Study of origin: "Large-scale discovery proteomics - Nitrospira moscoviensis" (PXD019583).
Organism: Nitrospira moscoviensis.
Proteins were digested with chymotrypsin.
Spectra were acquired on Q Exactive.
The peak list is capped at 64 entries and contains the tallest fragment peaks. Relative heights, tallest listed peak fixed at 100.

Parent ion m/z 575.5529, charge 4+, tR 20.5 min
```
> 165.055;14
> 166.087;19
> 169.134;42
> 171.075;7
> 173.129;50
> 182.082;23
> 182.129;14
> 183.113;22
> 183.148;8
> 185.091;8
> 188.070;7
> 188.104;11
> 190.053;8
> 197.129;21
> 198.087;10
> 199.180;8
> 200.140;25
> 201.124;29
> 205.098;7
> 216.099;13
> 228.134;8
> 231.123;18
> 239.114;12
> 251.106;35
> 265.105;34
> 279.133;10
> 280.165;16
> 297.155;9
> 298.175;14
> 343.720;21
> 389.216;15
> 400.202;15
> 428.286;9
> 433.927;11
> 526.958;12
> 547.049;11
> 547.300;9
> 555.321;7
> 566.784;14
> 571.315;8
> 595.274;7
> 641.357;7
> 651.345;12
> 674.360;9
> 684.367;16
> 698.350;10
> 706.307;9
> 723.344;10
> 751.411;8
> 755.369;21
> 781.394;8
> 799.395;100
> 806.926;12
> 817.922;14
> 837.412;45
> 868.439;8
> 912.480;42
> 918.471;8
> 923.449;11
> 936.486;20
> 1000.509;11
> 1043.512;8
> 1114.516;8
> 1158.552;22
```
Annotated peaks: 251.106 y(2), 571.315 y(10)++, 923.449 y(16)++, 555.321 b(5), 684.367 b(6), 799.395 b(7), 400.202 b(7)++, 912.480 b(8), 1043.512 b(9), 1158.552 b(10), 781.394 b(7)-H2O, 817.922 b(14)-H2O++, 280.165 int(PVT-H2O), 298.175 int(PVT), 698.350 int(PRVTED)
ID: TPRVTEDLMDTKKHPVTVTM (90%)
Mods: none
Cleavages seen: 8 of 19
Protein match: Uncharacterized protein (NITMOv2_1266, A0A0K2G9Z6)
Residues: 59-78
Taxon: Nitrospira moscoviensis
Precursor neutral mass: 2298.182 Da
Termini: one end was not made by the enzyme